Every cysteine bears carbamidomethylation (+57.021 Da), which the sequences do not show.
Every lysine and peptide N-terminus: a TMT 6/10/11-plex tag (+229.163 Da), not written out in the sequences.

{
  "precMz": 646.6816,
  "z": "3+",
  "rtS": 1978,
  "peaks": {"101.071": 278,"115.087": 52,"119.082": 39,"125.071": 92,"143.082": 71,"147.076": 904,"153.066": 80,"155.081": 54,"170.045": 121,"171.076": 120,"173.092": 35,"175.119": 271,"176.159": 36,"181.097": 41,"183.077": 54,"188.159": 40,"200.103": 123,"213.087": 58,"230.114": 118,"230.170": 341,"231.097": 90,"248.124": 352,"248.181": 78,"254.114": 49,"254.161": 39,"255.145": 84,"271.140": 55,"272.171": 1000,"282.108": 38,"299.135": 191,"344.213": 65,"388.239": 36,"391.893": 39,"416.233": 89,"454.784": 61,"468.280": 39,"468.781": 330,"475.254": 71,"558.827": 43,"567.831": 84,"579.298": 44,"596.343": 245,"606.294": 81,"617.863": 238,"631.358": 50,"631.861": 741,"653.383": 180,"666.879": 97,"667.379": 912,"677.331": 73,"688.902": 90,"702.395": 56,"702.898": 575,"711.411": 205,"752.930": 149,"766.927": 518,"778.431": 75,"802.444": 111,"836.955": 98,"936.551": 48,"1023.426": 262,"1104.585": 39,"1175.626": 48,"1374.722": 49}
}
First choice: GEYKPTGAAAQASTQ (prob. 0.99)
Molecular formula: C78[13C]8H138N20[15N]2O28
Monoisotopic mass: 1937.0260 Da
Share of listed intensity explained: 58%
Cleavages seen: 12 of 14
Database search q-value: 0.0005
Protein: Fructose-bisphosphate aldolase (ALDOB, A0A669CWB8)
Protein positions: 396-410
Taxon: Oreochromis niloticus
Measured neutral mass: 1937.023 Da
Termini: one end was not made by the enzyme
What each peak is:
101.071,imm. Q
115.087,AA-CO internal
143.082,AA internal
147.076,y1
200.103,AQ internal
230.114,y2-H2O
230.170,tag ion
231.097,y2-NH3
248.124,y2
271.140,AAQ internal
388.239,a2
416.233,b2
468.781,b4++
558.827,b6-H2O++
567.831,b6++
579.298,b3
596.343,b7++
631.861,b8++
667.379,b9++
702.898,b10++
766.927,b11++
802.444,b12++
836.955,b13-H2O++
936.551,b4

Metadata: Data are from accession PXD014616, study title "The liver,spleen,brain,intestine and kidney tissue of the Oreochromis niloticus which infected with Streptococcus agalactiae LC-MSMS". The origin of the sample is Oreochromis niloticus niloticus. Sample details: fraction: 10. The digesting enzyme was trypsin. Acquired on Q Exactive with HCD.